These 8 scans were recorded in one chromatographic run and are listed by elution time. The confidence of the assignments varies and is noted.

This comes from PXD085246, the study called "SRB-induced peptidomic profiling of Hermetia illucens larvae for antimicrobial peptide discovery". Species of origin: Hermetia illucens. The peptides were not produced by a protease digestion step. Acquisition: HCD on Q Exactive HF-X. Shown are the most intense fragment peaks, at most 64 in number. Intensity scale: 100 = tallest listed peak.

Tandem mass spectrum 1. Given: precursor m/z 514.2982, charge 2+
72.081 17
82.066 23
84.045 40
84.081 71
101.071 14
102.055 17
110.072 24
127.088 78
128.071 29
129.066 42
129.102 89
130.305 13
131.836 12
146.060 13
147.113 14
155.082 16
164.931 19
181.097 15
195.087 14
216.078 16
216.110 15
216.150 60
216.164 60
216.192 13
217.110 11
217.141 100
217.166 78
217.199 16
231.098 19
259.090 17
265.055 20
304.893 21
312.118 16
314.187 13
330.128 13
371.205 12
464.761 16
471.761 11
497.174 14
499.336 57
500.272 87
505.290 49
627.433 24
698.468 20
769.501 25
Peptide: EEAAKPRKV
Probability: 0.85
Alternatives: -
Organism: Hermetia illucens; Measured neutral mass: 1026.582 Da; Order not shown by the fragments: P6-V9
Ion assignments: {"y4": 499.336, "y5": 627.433, "y6": 698.468, "y7": 769.501, "b2": 259.090, "b3": 330.128, "b3-H2O": 312.118, "a1": 102.055, "a2": 231.098, "prec-H2O++": 505.290, "imm. V": 72.081, "imm. E-H2O": 84.045, "imm. K-NH3": 84.081}

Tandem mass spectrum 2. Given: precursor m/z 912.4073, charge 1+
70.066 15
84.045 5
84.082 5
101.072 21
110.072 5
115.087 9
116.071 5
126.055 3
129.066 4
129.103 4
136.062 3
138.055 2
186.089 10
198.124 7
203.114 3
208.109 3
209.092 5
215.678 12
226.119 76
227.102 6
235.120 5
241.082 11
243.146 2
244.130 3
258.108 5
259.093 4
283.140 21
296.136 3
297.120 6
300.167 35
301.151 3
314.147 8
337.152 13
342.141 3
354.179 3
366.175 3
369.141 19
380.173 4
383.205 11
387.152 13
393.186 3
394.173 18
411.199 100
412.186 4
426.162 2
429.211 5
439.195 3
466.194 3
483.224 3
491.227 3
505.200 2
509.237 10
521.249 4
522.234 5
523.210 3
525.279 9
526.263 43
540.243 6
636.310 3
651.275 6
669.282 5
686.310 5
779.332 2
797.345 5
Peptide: EEQPQGQP
Probability: 0.98
Alternatives: -
Organism: Hermetia illucens; Measured neutral mass: 911.400 Da; Order not shown by the fragments: none
Ion assignments: {"y1": 116.071, "y2": 244.130, "y3": 301.151, "y4": 429.211, "y5": 526.263, "b2": 259.093, "b3": 387.152, "b6": 669.282, "b7": 797.345, "y2-H2O": 226.119, "y3-H2O": 283.140, "y4-H2O": 411.199, "y4-NH3": 412.186, "y5-NH3": 509.237, "b4-H2O": 466.194, "b6-H2O": 651.275, "b7-H2O": 779.332, "internal-QGQ": 314.147, "internal-QPQ": 354.179, "internal-EQPQ": 483.224, "imm. P": 70.066, "imm. E-H2O": 84.045, "imm. Q": 101.072}

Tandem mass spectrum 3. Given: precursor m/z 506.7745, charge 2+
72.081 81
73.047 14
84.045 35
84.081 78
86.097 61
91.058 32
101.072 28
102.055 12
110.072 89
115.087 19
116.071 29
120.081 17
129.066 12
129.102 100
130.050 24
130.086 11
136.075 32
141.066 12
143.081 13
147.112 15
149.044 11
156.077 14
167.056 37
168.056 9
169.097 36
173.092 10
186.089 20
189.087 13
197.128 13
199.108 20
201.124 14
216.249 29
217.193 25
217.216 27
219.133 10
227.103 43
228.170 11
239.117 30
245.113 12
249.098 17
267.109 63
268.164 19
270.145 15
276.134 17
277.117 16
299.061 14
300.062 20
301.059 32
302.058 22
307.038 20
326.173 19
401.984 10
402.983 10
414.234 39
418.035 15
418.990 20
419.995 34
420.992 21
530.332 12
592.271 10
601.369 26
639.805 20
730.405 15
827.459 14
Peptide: ANPEAAAQIK
Probability: 0.90
Alternatives: -
Organism: Hermetia illucens; Measured neutral mass: 1011.534 Da; Order not shown by the fragments: A1-N2, A6-I9
Ion assignments: {"y1": 147.112, "y5": 530.332, "y6": 601.369, "y7": 730.405, "y8": 827.459, "y8++": 414.234, "b2": 186.089, "y1-H2O": 129.102, "y1-NH3": 130.086, "imm. E-H2O": 84.045, "imm. K-NH3": 84.081, "imm. L/I": 86.097, "imm. Q": 101.072, "imm. E": 102.055}

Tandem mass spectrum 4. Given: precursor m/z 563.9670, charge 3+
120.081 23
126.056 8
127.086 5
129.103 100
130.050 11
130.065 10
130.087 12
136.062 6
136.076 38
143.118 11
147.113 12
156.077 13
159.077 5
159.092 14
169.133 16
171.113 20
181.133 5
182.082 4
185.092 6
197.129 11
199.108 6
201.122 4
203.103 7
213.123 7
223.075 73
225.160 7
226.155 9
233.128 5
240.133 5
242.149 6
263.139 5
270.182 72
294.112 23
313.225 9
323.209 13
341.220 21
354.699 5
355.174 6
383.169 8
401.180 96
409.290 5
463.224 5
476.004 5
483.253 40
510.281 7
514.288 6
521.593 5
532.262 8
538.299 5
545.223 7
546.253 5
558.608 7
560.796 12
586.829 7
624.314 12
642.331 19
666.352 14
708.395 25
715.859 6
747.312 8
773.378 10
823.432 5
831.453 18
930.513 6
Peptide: ETKPPKWDPTYTVK
Probability: 0.90
Alternatives: -
Organism: Hermetia illucens; Measured neutral mass: 1688.879 Da; Order not shown by the fragments: E1-K3, P4-W7, P9-V13
Ion assignments: {"y1": 147.113, "y6": 708.395, "y6++": 354.699, "y7": 823.432, "y11++": 666.352, "y1-H2O": 129.103, "y1-NH3": 130.087, "y9-NH3++": 560.796, "a2": 203.103, "imm. Y": 136.076, "imm. W": 159.092}

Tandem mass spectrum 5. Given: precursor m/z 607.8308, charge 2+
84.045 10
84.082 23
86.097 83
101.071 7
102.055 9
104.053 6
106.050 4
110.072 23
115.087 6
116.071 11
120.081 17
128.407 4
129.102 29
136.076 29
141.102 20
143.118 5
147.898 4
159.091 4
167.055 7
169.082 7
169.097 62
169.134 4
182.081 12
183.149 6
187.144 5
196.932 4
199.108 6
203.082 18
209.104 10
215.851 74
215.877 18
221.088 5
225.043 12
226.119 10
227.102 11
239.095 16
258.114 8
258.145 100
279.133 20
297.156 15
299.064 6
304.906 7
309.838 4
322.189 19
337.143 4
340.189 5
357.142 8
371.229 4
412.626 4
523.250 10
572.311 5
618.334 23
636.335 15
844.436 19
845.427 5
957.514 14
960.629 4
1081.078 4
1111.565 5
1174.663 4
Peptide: AHLPQAPEIPAA
Probability: 0.95
Alternatives: -
Organism: Hermetia illucens; Measured neutral mass: 1213.647 Da; Order not shown by the fragments: P4-A6, P7-E8, P10-A12
Ion assignments: {"y3": 258.145, "y4": 371.229, "y11++": 572.311, "b2": 209.104, "b3": 322.189, "b6": 618.334, "b8": 844.436, "b9": 957.514, "internal-PQA": 297.156, "internal-PEI": 340.189, "internal-PQAPE": 523.250, "internal-PQAPEI": 636.335, "imm. E-H2O": 84.045, "imm. L/I": 86.097, "imm. Q": 101.071, "imm. E": 102.055, "imm. H": 110.072}

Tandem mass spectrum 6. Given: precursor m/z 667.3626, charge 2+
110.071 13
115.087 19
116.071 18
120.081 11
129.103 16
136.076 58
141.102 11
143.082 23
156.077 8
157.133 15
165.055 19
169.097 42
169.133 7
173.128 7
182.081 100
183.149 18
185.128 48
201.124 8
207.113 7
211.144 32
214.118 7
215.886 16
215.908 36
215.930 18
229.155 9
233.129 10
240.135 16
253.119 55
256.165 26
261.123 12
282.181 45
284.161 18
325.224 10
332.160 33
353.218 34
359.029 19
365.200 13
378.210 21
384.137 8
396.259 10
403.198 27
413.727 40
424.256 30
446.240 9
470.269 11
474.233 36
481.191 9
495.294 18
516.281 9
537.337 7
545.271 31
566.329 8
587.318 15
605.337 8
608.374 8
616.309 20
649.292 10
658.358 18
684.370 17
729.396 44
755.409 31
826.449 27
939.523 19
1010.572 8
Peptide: YAAPVVGAPIATGF
Probability: 0.75
Alternatives: -
Measured neutral mass: 1332.711 Da
Ion assignments: {"y6": 605.337, "b4": 403.198, "b7": 658.358, "b8": 729.396, "b9": 826.449, "b10": 939.523, "b11": 1010.572, "y6-H2O": 587.318, "a2": 207.113, "imm. F": 120.081, "imm. Y": 136.076}

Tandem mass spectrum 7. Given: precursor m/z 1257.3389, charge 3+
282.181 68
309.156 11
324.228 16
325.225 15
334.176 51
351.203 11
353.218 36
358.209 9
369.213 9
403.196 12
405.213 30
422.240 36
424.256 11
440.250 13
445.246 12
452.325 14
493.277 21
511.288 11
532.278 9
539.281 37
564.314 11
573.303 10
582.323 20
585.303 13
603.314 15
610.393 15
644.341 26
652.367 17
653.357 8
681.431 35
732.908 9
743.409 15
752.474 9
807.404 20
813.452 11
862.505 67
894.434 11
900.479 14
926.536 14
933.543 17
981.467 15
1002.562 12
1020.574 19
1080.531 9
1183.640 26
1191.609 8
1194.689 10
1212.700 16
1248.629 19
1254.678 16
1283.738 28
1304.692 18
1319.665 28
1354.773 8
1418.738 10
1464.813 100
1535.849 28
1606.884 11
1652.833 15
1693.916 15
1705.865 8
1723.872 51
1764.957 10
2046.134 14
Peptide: unidentified
Measured neutral mass: 3768.995 Da

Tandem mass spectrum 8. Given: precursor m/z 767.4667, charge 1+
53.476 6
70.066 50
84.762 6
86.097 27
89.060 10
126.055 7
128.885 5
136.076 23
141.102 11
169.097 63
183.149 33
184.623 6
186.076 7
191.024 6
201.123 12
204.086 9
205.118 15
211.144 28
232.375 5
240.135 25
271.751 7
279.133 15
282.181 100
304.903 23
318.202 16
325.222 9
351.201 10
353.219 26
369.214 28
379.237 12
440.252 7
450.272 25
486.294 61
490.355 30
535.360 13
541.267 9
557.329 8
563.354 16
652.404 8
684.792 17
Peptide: PIAPALSV
Probability: 0.90
Alternatives: -
Measured neutral mass: 766.459 Da; Order not shown by the fragments: P1-I2, S7-V8
Ion assignments: {"y2": 205.118, "y3": 318.202, "y5": 486.294, "y6": 557.329, "b2": 211.144, "b3": 282.181, "b4": 379.237, "b5": 450.272, "b6": 563.354, "y7-H2O": 652.404, "a2": 183.149, "a6": 535.360, "internal-AP-CO": 141.102, "internal-AP": 169.097, "internal-LS": 201.123, "internal-APA": 240.135, "internal-IAPA": 353.219, "internal-PALS": 369.214, "imm. P": 70.066, "imm. L/I": 86.097}